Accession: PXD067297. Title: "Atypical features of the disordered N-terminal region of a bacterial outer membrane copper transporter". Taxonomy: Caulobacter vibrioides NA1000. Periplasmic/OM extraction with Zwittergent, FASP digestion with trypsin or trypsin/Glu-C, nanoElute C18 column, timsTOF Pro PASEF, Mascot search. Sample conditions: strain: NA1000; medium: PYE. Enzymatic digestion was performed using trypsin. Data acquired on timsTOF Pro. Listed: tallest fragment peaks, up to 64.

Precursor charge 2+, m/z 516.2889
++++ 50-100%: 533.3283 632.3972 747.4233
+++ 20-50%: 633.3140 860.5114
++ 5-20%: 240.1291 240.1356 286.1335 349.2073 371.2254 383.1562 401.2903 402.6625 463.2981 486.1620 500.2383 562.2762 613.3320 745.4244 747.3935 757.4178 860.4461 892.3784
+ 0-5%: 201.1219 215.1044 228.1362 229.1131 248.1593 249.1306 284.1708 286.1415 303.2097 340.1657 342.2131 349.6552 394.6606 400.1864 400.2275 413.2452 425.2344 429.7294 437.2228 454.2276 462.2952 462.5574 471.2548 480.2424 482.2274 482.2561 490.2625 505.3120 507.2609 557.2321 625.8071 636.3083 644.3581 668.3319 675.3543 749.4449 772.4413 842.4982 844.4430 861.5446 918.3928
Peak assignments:
248.1593	y2
349.2073	y3
462.2952	y4
533.3283	y5
632.3972	y6
747.4233	y7
860.5114	y8
400.1864	b4
842.4982	y8-H2O
383.1562	b4-NH3
482.2274	b5-NH3
215.1044	DV internal
228.1362	NI internal
286.1415	DVA internal
First choice: GNIDVAITTK, very high
Mods: none
Molecular formula: C44H78N12O16
Theoretical neutral mass: 1030.5659 Da
Precursor mass error: -2.5 ppm
Explained intensity: 55%
Species: Caulobacter vibrioides
Order taken from the database: G1-N2, T9-K10